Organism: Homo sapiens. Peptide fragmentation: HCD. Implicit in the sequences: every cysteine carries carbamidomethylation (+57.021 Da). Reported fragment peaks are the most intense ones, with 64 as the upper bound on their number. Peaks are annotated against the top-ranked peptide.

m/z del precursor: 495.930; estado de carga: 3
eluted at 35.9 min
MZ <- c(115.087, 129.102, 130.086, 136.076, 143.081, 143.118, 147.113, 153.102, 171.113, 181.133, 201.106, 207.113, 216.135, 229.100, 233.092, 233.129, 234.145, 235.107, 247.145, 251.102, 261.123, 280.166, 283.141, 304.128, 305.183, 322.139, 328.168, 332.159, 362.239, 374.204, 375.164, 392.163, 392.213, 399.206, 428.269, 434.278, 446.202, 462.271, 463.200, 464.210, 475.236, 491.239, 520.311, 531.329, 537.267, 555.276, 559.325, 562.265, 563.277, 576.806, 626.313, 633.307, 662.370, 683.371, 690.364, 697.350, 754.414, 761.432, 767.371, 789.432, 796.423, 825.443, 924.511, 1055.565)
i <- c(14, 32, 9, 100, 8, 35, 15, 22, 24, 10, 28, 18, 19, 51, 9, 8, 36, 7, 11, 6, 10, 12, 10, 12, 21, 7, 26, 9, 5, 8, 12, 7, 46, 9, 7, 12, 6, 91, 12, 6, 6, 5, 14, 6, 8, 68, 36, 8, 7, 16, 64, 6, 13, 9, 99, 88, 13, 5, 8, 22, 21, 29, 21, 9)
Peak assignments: imm Y = 136.076; b6 = 690.364; b4 = 462.271; y7 = 697.350; y5 = 555.276; y6 = 626.313; internal PM = 229.100; y4 = 392.213; b5 = 559.325; y2 = 234.145; internal VA-CO = 143.118; y1-H2O = 129.102; internal PM-CO = 201.106; internal PMV = 328.168; internal VA = 171.113; b7 = 789.432; y8 = 796.423; y3 = 305.183; y2-H2O = 216.135; internal AY-CO = 207.113; y1 = 147.113; internal AA-CO = 115.087; a6 = 662.370; internal AYS-H2O = 304.128; internal AYPM = 463.200; b5++ = 280.166; a4 = 434.278; internal YP = 261.123; y1-NH3 = 130.086; internal PMVA = 399.206; internal YS-H2O = 233.092; internal AYP = 332.159; y4-H2O = 374.204; internal AA = 143.081; internal YP-CO = 233.129; y5-H2O = 537.267; internal AY = 235.107; internal AYS = 322.139; internal YPM = 392.163; a5 = 531.329; internal PMVAAY = 633.307; internal YS = 251.102; a7 = 761.432
Candidate: KVAYPMVAAYSASK - near certain
Monoisotopic mass: 1484.7697 Da; Bond coverage: 10 of 13; Organism: Homo sapiens; Order not fixed by the main ion series: K1-Y4